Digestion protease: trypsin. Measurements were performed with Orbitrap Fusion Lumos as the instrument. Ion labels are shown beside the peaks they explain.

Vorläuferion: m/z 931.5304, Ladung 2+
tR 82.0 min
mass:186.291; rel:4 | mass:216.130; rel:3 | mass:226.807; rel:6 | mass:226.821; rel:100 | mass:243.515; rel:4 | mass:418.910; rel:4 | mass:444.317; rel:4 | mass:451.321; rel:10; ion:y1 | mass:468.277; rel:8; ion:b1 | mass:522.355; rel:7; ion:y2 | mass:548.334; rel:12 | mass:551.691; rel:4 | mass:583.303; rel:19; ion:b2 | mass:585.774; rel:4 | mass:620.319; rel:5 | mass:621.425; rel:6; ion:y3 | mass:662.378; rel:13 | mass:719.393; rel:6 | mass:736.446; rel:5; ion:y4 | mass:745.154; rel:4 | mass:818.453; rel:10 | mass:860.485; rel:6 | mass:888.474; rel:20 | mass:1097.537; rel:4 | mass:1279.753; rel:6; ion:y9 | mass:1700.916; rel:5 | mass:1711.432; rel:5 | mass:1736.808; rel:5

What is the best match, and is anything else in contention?
[TMTpro]-YDPYAVLDVAK[TMTpro]
Chance of being right: 0.99

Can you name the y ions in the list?
y1, y2, y3, y4 and y9.

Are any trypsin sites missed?
It has none.

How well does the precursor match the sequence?
We calculate m/z 931.5314, so the error is -1.1 ppm.